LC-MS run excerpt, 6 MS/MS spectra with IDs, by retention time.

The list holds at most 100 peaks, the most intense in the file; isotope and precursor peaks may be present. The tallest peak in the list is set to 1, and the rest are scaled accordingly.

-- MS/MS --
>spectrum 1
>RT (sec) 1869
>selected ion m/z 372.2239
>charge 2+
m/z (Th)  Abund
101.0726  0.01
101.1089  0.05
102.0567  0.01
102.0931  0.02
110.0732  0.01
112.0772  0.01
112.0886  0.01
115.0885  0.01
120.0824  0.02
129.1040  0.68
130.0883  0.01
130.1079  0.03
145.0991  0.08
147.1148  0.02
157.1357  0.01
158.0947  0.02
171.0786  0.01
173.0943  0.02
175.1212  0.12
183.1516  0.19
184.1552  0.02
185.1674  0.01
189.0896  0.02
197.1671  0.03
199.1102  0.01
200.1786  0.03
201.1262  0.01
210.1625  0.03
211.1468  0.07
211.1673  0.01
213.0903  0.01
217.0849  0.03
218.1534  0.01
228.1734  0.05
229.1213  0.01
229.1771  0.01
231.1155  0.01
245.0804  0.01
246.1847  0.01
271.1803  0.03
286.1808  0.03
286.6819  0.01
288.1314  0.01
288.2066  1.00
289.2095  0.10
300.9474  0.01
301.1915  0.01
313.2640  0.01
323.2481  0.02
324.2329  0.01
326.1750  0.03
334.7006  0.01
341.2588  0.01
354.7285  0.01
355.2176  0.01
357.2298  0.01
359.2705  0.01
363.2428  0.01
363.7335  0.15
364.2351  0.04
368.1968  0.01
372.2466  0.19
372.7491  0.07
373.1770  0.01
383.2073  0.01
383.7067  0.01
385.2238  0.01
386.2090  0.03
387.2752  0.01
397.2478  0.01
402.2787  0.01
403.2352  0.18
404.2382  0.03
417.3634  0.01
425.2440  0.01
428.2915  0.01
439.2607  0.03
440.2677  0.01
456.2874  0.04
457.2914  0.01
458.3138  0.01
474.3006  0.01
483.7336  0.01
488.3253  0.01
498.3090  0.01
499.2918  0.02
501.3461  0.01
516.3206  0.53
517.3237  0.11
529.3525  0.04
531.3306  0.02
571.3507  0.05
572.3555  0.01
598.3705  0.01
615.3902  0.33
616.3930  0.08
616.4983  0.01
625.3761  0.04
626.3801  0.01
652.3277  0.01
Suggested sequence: TAPDLVK, 0.90
Modified residues: none | Matched intensity: 22% | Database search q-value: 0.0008
Peak annotations: {"101.11": "imm. K", "129.10": "y1-18", "130.09": "y1-17", "130.11": "y1-18 13C", "145.10": "a2", "147.11": "y1", "173.09": "b2", "228.17": "y2-18", "229.18": "y2-18 13C", "246.18": "y2", "286.18": "y5^2", "286.68": "y5^2 13C", "341.26": "y3-18", "359.27": "y3", "456.29": "y4-18", "457.29": "y4-18 13C", "474.30": "y4", "571.35": "y5", "572.36": "y5 13C"}

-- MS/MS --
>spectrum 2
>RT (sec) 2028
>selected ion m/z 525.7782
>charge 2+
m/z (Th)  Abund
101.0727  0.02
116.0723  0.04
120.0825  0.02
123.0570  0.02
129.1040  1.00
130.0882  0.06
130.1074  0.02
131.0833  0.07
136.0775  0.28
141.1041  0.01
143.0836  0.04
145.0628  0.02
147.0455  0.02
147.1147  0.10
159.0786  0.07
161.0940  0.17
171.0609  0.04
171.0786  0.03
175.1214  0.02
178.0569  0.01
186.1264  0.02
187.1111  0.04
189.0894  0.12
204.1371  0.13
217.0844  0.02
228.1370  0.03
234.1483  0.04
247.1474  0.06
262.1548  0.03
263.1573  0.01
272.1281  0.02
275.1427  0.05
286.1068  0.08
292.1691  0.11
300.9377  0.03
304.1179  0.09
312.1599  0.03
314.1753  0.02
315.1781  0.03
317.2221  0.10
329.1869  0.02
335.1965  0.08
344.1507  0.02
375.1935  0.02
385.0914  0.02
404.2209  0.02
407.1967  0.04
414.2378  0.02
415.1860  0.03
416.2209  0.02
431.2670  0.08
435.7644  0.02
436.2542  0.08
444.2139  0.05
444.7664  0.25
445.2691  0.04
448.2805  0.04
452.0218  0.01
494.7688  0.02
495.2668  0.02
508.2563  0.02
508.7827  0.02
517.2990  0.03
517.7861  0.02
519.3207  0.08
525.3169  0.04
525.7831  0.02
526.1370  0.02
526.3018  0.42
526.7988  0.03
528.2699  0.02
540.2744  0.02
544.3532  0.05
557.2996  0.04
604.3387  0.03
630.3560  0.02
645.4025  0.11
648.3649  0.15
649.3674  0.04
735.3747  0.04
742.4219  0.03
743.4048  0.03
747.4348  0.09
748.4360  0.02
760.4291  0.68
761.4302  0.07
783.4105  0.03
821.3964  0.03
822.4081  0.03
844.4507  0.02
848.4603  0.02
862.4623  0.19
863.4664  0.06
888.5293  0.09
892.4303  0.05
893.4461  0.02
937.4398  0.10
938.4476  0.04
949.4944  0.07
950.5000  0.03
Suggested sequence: TSDVEALTSK, 0.99
Modified residues: none | Matched intensity: 38% | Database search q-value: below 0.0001
Peak annotations: {"129.10": "y1-18", "130.09": "y1-17", "130.11": "y1-18 13C", "147.11": "y1", "161.09": "a2", "171.08": "b2-18", "189.09": "b2", "234.15": "y2", "286.11": "b3-18", "304.12": "b3", "314.18": "internal EAL", "335.20": "y3", "344.15": "internal DVE", "415.19": "internal DVEA", "448.28": "y4", "519.32": "y5", "630.36": "y6-18", "648.36": "y6", "649.37": "y6 13C", "747.43": "y7", "748.44": "y7 13C", "844.45": "y8-18", "862.46": "y8", "863.47": "y8 13C", "949.49": "y9", "950.50": "y9 13C"}
Probable co-eluting peptide: YKDTLNLGK (2+, m/z 526.30): y2 204.14, b2 292.17, y3 317.22, b3 407.20, y4 431.27, y5 544.35, y6 645.40, b6 735.37, y7 760.43, b7 848.46, y8 888.53

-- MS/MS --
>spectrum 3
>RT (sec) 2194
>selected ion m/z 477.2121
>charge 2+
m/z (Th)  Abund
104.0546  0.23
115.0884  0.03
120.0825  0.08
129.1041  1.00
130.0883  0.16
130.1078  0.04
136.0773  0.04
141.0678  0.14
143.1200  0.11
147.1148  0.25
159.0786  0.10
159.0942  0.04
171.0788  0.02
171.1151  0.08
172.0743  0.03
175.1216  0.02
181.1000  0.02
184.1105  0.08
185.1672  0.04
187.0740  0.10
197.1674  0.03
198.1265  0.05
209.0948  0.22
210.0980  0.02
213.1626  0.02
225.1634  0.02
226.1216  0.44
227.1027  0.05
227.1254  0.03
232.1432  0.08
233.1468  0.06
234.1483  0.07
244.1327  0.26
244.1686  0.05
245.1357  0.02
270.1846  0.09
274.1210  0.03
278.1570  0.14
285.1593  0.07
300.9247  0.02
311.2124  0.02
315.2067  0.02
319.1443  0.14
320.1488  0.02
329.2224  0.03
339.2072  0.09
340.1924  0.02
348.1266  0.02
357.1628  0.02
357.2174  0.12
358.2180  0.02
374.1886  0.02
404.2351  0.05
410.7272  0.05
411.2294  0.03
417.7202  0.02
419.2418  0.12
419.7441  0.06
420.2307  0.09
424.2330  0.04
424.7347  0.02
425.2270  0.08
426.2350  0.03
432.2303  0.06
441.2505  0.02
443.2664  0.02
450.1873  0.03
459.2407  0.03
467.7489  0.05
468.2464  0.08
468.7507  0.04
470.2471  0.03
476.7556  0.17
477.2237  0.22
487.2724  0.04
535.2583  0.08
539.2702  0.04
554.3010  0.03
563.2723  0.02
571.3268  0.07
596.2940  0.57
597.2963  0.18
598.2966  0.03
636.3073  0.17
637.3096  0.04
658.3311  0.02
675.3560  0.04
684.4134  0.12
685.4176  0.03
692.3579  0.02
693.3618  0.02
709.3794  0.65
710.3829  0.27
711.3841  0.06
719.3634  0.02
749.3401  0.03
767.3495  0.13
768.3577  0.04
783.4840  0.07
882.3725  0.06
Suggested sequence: ADMTDWSK, 0.99
Modified residues: none | Matched intensity: 29% | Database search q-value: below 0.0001
Peak annotations: {"104.05": "imm. M", "129.10": "y1-18", "130.09": "y1-17", "130.11": "y1-18 13C", "147.11": "y1", "159.08": "a2", "159.09": "imm. W", "187.07": "b2", "234.15": "y2", "420.23": "y3", "535.26": "y4", "636.31": "y5", "637.31": "y5 13C", "749.34": "y6-18", "767.35": "y6", "768.36": "y6 13C", "882.37": "y7"}

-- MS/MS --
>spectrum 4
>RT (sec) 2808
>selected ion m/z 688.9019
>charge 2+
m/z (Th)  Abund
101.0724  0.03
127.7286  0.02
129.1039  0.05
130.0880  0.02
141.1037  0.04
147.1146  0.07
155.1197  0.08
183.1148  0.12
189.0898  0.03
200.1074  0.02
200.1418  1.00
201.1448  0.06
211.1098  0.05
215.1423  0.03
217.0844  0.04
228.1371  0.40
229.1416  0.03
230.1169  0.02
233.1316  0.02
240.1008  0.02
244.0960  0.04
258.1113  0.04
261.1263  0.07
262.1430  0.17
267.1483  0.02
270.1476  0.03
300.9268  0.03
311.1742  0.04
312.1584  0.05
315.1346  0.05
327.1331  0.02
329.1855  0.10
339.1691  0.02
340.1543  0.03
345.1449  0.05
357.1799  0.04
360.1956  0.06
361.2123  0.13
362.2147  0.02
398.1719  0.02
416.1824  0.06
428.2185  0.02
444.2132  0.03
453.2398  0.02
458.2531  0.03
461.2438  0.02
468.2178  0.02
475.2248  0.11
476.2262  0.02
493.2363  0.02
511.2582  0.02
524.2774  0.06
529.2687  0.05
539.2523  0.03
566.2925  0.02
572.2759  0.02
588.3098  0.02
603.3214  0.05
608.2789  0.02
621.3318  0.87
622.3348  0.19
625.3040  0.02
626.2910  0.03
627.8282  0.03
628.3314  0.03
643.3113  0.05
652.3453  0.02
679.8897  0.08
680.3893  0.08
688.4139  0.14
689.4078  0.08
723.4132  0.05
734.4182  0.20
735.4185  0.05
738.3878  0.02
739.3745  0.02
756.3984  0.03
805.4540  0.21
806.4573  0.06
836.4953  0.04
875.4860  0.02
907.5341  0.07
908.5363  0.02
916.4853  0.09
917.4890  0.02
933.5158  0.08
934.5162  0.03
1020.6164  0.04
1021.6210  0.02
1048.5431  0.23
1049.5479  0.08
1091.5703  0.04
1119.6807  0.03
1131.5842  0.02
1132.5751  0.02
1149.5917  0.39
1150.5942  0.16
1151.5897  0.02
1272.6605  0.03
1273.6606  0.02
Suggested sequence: QEVIALAETFKK, 0.90
Modified residues: none | Matched intensity: 13% | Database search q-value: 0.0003
Peak annotations: {"101.07": "a1", "129.10": "y1-18", "130.09": "y1-17", "147.11": "y1", "230.12": "a2", "240.10": "b2-18", "258.11": "b2", "329.19": "a3", "339.17": "b3-18", "340.15": "b3-17", "357.18": "b3", "453.24": "b4-17", "524.28": "b5-17", "679.89": "prec-18^2", "680.39": "prec-18^2 13C", "723.41": "y6", "836.50": "y7", "907.53": "y8", "908.54": "y8 13C", "1020.62": "y9", "1021.62": "y9 13C", "1119.68": "y10"}
Probable co-eluting peptide: NLTDQALPYVDK (2+, m/z 688.87): b2 228.14, y2 262.14, y3 361.21, b4 444.21, b5 572.28, y5 621.33, b6 643.31, y6 734.42, b7 756.40, y7 805.45, y8 933.52, y9 1048.54, y10 1149.59

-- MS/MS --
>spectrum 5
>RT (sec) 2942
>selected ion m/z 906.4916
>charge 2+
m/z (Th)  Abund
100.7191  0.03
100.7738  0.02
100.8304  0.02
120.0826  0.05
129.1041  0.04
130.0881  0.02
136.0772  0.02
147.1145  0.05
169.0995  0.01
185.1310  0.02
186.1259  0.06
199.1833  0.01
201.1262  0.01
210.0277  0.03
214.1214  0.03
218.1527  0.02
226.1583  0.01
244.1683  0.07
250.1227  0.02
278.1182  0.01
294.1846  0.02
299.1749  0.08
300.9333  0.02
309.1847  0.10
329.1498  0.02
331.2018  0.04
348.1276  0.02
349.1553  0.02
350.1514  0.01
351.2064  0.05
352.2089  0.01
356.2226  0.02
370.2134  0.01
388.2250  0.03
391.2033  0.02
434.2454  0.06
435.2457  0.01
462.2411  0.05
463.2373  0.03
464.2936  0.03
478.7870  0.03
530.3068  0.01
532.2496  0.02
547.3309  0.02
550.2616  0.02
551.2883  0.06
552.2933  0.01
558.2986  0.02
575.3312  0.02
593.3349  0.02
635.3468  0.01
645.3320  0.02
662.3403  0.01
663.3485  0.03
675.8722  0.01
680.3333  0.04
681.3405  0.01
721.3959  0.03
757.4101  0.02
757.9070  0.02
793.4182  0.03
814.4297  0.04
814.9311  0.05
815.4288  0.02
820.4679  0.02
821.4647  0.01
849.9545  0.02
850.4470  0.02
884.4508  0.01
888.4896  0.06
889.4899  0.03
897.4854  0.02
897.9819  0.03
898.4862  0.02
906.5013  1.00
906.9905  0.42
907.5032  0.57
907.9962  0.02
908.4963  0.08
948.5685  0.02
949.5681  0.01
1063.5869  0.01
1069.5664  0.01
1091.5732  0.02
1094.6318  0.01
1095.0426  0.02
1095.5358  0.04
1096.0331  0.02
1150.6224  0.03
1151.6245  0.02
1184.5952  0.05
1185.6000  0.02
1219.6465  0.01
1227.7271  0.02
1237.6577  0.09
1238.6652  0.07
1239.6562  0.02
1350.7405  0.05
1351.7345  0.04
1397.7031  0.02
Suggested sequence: LANYLSSDKVQELGFK, 0.99
Modified residues: none | Matched intensity: 28% | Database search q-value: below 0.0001
Peak annotations: {"120.08": "imm. F", "129.10": "y1-18", "130.09": "y1-17", "136.08": "imm. Y", "147.11": "y1", "185.13": "b2", "294.18": "y2", "299.17": "b3", "349.16": "internal ANY", "351.21": "y3", "352.21": "y3 13C", "391.20": "internal NYL", "434.25": "a4", "435.25": "a4 13C", "462.24": "b4", "464.29": "y4", "547.33": "a5", "558.30": "b5-17", "575.33": "b5", "593.33": "y5", "645.33": "b6-17", "675.87": "y12^2", "721.40": "y6", "757.41": "y13^2", "757.91": "y13^2 13C", "814.43": "y14^2", "814.93": "y14^2 13C", "815.43": "y14^2 13C2", "820.47": "y7", "821.46": "y7 13C", "849.95": "y15^2", "897.49": "prec-18^2", "897.98": "prec-17^2", "898.49": "prec-17^2 13C", "948.57": "y8", "949.57": "y8 13C", "1063.59": "y9", "1091.57": "b10", "1150.62": "y10", "1151.62": "y10 13C", "1219.65": "b11", "1237.66": "y11", "1238.67": "y11 13C", "1350.74": "y12", "1351.73": "y12 13C"}

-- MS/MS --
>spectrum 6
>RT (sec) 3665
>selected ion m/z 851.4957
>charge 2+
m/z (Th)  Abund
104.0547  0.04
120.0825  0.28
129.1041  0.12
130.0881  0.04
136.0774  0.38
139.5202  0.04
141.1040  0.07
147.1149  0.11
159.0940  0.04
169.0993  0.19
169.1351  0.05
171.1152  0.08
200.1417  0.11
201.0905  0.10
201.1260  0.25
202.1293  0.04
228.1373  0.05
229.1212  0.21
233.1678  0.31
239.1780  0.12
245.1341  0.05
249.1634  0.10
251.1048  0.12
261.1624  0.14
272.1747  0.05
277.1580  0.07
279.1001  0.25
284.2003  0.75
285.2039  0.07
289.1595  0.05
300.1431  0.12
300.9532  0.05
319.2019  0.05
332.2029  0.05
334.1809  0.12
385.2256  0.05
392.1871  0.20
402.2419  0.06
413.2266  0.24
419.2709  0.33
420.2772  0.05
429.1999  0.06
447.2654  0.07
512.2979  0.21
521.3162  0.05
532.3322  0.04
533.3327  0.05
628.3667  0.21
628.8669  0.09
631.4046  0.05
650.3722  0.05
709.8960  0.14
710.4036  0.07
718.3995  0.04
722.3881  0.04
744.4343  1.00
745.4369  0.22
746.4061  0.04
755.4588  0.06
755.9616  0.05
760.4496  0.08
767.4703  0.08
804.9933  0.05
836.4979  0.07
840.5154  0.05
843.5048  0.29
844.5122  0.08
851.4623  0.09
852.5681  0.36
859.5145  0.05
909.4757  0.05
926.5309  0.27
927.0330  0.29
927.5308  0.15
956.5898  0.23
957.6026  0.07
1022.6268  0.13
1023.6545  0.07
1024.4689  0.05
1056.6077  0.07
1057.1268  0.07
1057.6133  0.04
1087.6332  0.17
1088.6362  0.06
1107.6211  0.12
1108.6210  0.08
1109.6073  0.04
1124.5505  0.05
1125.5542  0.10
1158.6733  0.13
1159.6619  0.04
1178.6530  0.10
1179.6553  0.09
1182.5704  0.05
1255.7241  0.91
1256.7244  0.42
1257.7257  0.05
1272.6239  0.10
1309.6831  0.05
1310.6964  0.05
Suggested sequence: LGLYPAMLVPNTLTAK, 0.99
Modified residues: none | Matched intensity: 58% | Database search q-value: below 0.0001
Peak annotations: {"104.05": "imm. M", "129.10": "y1-18", "130.09": "y1-17", "136.08": "imm. Y", "141.10": "internal PA-28", "147.11": "y1", "169.10": "internal PA", "171.12": "b2", "200.14": "y2-18", "201.13": "y2-17", "202.13": "y2-17 13C", "245.13": "internal ML", "249.16": "internal LY-28", "277.16": "internal LY", "284.20": "b3", "285.20": "b3 13C", "300.14": "internal PAM", "319.20": "y3", "334.18": "internal GLY", "413.23": "internal PAML", "419.27": "a4", "420.28": "a4 13C", "447.27": "b4", "512.30": "internal PAMLV", "533.33": "y5", "628.37": "y12^2", "628.87": "y12^2 13C", "709.90": "y13^2", "710.40": "y13^2 13C", "744.43": "y7", "745.44": "y7 13C", "746.41": "b7", "843.50": "y8", "844.51": "y8 13C", "956.59": "y9", "1087.63": "y10", "1088.64": "y10 13C", "1158.67": "y11", "1255.72": "y12", "1256.72": "y12 13C", "1257.73": "y12 13C2"}
Probable co-eluting peptide: DYLMAGDVGYLTAAIK (2+, m/z 850.94): b2 279.10, b3 392.19, y8 836.50, y11 1107.62, y12 1178.65

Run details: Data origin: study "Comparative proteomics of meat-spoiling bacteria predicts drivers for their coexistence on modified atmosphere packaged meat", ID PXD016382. Conditions of this sample: material: bacterial cells; medium: meat simulation medium; time: exponential growth phase. Enzyme: trypsin. The instrument in this experiment was Q Exactive HF-X; ions were fragmented by HCD.